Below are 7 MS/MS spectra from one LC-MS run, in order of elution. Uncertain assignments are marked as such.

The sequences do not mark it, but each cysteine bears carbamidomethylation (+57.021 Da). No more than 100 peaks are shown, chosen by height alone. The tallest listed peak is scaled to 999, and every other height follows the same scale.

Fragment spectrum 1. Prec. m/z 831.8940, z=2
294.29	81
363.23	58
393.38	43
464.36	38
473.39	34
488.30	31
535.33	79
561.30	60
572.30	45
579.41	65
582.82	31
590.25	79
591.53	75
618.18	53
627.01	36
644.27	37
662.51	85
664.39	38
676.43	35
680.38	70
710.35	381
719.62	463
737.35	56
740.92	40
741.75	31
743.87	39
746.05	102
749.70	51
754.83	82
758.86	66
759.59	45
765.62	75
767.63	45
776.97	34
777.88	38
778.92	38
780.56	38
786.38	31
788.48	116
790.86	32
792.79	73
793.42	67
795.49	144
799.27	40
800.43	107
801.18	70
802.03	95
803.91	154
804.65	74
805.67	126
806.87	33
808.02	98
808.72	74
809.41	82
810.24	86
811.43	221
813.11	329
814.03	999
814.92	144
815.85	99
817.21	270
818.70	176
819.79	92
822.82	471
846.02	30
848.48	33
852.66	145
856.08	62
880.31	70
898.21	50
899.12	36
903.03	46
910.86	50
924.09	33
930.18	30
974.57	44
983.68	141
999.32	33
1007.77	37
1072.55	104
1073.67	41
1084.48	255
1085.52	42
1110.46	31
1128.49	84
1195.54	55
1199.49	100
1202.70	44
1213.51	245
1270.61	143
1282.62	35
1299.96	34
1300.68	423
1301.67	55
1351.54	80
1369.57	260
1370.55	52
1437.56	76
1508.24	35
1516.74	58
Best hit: GPAHSETMSTEAAVFK 99%
Mods: none; Molecular formula: C71H111N19O25S; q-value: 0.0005; Protein: U3 small nucleolar RNA-associated protein 22 (UTP22, P53254); Protein positions: 631-646
Fragment matches: 294.29 = y2 | 393.38 = y3 | 464.36 = y4 | 535.33 = y5 | 664.39 = y6 | 765.62 = y7 | 852.66 = y8 | 983.68 = y9 | 1084.48 = y10 | 1213.51 = y11 | 1300.68 = y12 | 719.62 = y13²⁺ | 754.83 = y14²⁺ | 363.23 = b4 | 579.41 = b6 | 680.38 = b7 | 811.43 = b8 | 1128.49 = b11 | 1199.49 = b12 | 1270.61 = b13 | 1369.57 = b14 | 1516.74 = b15 | 1195.54 = y11-H2O | 1282.62 = y12-H2O | 710.35 = y13-H2O²⁺ | 746.05 = y14-H2O²⁺ | 561.30 = b6-H2O | 662.51 = b7-H2O | 793.42 = b8-H2O | 1110.46 = b11-H2O | 1351.54 = b14-H2O | 822.82 = precursor-H2O²⁺ | 1085.52 = y10 13C | 1301.67 = y12 13C | 1370.55 = b14 13C

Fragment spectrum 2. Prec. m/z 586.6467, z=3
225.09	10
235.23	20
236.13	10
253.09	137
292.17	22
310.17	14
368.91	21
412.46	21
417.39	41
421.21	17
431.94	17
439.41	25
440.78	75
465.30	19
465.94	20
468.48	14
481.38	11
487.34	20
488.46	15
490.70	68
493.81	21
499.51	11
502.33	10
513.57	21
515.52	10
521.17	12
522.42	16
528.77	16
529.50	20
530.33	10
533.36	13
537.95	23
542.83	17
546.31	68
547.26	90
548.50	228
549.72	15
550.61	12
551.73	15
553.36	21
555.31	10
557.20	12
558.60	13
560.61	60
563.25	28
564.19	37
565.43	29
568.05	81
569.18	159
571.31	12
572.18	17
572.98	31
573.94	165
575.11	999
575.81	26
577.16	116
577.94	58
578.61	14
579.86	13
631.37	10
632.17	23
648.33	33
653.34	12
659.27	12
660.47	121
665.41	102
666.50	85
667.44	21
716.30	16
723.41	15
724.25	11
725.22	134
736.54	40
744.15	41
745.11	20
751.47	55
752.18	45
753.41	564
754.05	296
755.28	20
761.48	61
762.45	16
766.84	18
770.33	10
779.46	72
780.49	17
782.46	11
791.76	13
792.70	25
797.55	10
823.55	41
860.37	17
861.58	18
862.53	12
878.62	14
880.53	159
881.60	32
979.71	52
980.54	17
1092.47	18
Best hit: not identified

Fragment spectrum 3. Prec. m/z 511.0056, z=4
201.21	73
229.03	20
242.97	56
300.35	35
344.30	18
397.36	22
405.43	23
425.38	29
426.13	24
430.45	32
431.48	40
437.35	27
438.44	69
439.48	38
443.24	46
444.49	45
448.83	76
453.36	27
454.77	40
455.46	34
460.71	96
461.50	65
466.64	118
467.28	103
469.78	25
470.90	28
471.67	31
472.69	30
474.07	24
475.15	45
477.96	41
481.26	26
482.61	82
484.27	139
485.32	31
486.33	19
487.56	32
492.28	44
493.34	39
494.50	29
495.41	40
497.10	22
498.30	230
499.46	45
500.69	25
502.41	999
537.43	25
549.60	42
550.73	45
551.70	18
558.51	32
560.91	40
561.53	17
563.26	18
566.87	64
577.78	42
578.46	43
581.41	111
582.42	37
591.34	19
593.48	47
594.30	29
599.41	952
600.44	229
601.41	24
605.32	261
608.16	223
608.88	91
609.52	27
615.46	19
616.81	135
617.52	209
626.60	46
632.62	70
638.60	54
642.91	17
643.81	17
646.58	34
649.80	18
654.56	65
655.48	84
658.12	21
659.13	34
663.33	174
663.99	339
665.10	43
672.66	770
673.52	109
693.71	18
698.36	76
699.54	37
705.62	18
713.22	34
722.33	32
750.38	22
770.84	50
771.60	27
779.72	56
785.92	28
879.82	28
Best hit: DLDKYDHTINQVDSLHK 99%
Mods: none; Molecular formula: C88H137N25O31; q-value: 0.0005; Protein: Protein SSO1 (SSO1, P32867); Protein positions: 46-62
Fragment matches: 397.36 = y3 | 484.27 = y4 | 599.41 = y5 | 698.36 = y6 | 605.32 = y15³⁺ | 750.38 = b6 | 608.16 = b10²⁺ | 672.66 = b11²⁺ | 467.28 = y4-NH3 | 663.33 = b11-H2O²⁺ | 485.32 = y4 13C | 600.44 = y5 13C | 699.54 = y6 13C

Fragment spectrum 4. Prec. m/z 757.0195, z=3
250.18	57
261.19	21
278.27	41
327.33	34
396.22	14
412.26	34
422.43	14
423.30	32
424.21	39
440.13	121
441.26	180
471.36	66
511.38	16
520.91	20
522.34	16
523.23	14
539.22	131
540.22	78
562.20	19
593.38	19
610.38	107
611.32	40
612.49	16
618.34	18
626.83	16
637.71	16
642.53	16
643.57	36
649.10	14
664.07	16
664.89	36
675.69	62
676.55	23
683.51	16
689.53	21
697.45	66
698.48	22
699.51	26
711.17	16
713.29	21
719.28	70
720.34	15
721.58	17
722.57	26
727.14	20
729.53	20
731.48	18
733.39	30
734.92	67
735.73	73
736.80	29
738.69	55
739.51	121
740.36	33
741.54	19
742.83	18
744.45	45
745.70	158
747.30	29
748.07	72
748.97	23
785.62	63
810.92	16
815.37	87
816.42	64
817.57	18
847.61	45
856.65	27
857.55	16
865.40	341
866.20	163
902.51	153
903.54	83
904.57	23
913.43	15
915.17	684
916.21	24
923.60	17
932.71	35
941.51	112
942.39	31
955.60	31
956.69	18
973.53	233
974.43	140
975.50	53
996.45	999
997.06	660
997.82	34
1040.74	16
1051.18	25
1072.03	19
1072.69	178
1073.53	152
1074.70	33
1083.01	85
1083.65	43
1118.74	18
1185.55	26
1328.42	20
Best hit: NYYVCDDLWVPICSISHK 99%
Mods: only the fixed ones; Molecular formula: C102H149N25O30S2; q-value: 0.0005; Protein: Uncharacterized protein YMR178W (YMR178W, Q03219); Protein positions: 134-151
Fragment matches: 941.51 = y8 | 785.62 = y13²⁺ | 865.40 = y14²⁺ | 915.17 = y15²⁺ | 610.38 = y15³⁺ | 996.45 = y16²⁺ | 278.27 = b2 | 441.26 = b3 | 815.37 = b6 | 261.19 = b2-NH3 | 424.21 = b3-NH3 | 250.18 = a2 | 902.51 = a7 | 942.39 = y8 13C

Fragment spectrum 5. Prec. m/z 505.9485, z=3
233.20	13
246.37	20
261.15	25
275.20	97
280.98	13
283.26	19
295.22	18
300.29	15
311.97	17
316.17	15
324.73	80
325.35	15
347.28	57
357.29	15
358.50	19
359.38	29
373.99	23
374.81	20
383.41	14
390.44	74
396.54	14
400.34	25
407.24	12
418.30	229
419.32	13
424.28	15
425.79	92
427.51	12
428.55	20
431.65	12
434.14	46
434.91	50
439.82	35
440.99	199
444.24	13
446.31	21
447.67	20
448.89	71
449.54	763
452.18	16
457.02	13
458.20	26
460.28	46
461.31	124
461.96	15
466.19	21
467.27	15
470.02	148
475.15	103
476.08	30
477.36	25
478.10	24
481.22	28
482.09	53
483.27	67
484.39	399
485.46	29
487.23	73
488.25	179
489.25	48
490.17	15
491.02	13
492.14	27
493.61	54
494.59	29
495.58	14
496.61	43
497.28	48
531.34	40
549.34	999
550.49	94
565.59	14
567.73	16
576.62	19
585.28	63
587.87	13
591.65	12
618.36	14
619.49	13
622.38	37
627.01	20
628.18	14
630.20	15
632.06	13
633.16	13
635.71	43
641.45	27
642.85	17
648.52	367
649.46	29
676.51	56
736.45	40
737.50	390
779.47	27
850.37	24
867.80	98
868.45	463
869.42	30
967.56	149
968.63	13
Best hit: no peptide assigned

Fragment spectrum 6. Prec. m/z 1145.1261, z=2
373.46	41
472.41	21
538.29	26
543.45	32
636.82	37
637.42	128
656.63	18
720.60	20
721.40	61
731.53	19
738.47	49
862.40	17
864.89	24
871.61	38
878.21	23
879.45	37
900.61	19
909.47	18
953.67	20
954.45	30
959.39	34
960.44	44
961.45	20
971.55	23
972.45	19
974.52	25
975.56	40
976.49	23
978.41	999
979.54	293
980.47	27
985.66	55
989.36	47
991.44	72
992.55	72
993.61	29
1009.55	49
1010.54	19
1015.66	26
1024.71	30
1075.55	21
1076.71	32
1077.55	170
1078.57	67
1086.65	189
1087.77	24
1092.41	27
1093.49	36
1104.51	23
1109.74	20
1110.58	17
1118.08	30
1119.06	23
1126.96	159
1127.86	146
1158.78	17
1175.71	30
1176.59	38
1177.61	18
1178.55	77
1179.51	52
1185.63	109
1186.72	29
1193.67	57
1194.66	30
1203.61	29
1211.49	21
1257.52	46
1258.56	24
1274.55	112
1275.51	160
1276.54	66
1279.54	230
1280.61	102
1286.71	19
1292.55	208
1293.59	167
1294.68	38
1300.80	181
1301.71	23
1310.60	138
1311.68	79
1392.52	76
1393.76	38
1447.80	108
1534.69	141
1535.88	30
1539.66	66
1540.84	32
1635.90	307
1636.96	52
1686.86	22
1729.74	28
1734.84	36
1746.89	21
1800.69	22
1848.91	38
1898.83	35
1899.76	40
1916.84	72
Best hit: QLAQNVTSFDVTNSQLAVLLK 99%
Mods: none; Molecular formula: C101H169N27O33; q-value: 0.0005; Protein: Nucleoporin NUP159 (NUP159, P40477); Protein positions: 159-179
Fragment matches: 373.46 = y3 | 472.41 = y4 | 543.45 = y5 | 871.61 = y8 | 985.66 = y9 | 1086.65 = y10 | 1185.63 = y11 | 1300.80 = y12 | 1447.80 = y13 | 1534.69 = y14 | 1635.90 = y15 | 1734.84 = y16 | 1848.91 = y17 | 1024.71 = y19²⁺ | 1104.51 = b10 | 1203.61 = b11 | 1746.89 = b16 | 1916.84 = b18 | 538.29 = b5-NH3 | 637.42 = b6-NH3 | 738.47 = b7-NH3 | 971.55 = b9-H2O | 1286.71 = b12-H2O | 1729.74 = b16-NH3 | 1898.83 = b18-H2O | 1087.77 = y10 13C | 1186.72 = y11 13C | 1301.71 = y12 13C | 1535.88 = y14 13C | 1636.96 = y15 13C | 1899.76 = b18-H2O 13C

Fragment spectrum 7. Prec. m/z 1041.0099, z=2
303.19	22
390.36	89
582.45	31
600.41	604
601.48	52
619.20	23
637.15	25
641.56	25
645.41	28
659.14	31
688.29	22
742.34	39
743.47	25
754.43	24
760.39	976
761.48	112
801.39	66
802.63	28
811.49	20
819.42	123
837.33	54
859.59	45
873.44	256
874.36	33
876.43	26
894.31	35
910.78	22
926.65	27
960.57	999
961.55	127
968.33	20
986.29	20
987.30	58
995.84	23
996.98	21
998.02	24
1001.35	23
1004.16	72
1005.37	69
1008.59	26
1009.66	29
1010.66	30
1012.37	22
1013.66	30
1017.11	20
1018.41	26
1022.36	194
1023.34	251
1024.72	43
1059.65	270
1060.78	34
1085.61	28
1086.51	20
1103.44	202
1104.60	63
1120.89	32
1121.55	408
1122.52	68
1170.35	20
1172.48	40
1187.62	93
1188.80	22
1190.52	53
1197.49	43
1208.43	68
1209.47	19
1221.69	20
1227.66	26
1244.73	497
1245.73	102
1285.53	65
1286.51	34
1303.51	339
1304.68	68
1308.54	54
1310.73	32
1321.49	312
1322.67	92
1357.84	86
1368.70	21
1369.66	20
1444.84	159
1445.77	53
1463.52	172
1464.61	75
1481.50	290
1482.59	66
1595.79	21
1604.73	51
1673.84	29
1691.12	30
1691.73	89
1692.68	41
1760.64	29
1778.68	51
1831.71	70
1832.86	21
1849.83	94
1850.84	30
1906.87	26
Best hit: TFDLCSLGQVSLCPLSAGR 99%
Mods: only the fixed ones; Molecular formula: C88H145N25O29S2; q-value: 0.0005; Protein: Flavin carrier protein 2 (FLC2, P39719); Protein positions: 99-117
Fragment matches: 303.19 = y3 | 390.36 = y4 | 600.41 = y6 | 760.39 = y7 | 873.44 = y8 | 960.57 = y9 | 1059.65 = y10 | 1187.62 = y11 | 1244.73 = y12 | 1357.84 = y13 | 1444.84 = y14 | 1604.73 = y15 | 859.59 = y16²⁺ | 637.15 = b5 | 837.33 = b7 | 894.31 = b8 | 1022.36 = b9 | 1121.55 = b10 | 1321.49 = b12 | 1481.50 = b13 | 1691.73 = b15 | 1849.83 = b17 | 1906.87 = b18 | 582.45 = y6-H2O | 742.34 = y7-H2O | 1227.66 = y12-NH3 | 619.20 = b5-H2O | 819.42 = b7-H2O | 876.43 = b8-H2O | 1103.44 = b10-H2O | 1190.52 = b11-H2O | 1303.51 = b12-H2O | 1463.52 = b13-H2O | 1673.84 = b15-H2O | 601.48 = y6 13C | 761.48 = y7 13C | 874.36 = y8 13C | 961.55 = y9 13C | 1060.78 = y10 13C | 1122.52 = b10 13C | 1188.80 = y11 13C | 1245.73 = y12 13C | 1322.67 = b12 13C | 1445.77 = y14 13C | 1482.59 = b13 13C | 1692.68 = b15 13C | 1850.84 = b17 13C

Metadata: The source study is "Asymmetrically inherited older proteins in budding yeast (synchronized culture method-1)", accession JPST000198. The sample comes from Saccharomyces cerevisiae. The study looks for older proteins that are asymmetrically kept by budding yeast mother cells during division. Cells were synchronized in G1 with alpha-factor mating pheromone, then grown through one cycle while newly made proteins were labelled with a stable isotope amino acid. Mother and daughter cells were then separated and analysed in three datasets, each split into fractions. Experimental condition: material: mother cells; treatment: alpha-factor synchronization; time: one cell cycle after G1 release; fraction: fraction 9. Protease: trypsin. Mass spectrometer: LTQ Orbitrap. Fragment m/z values are accurate only to about 0.5.